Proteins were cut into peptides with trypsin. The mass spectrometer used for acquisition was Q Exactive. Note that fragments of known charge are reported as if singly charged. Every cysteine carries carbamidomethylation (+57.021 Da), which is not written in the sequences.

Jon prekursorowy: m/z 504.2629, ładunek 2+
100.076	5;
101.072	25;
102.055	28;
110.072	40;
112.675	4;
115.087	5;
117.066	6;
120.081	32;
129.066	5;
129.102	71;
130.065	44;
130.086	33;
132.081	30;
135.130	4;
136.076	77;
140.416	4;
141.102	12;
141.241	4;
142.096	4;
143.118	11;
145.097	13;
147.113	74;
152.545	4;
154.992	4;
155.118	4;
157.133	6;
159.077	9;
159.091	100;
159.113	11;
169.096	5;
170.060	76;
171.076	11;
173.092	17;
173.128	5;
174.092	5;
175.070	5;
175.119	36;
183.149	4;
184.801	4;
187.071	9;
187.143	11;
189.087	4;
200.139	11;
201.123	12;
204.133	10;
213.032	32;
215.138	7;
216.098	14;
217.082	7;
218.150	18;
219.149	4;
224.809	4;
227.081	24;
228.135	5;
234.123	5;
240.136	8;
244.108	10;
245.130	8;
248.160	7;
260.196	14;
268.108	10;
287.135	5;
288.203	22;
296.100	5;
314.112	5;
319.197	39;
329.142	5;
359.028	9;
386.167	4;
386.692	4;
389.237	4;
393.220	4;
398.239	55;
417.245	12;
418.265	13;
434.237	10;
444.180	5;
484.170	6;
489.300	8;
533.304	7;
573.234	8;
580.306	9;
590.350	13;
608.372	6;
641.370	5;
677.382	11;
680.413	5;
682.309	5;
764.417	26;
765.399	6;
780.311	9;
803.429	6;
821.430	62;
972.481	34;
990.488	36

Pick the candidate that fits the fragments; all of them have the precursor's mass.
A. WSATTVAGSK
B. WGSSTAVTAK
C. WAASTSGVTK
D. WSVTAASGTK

The answer is B. Matching the b and y ions to the spectrum gives 2 for A, 10 for B, 3 for C and 3 for D.

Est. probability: 99%
Fragment ions: y1-H2O (129.102); y1-NH3 (130.086); y1 (147.113); imm. W (159.091); y2-H2O (200.139); y2-NH3 (201.123); y2 (218.150); b2 (244.108); y3 (319.197); y4 (418.265); y5 (489.300); y6 (590.350); y7 (677.382); y8 (764.417); y9-H2O (803.429); y9 (821.430)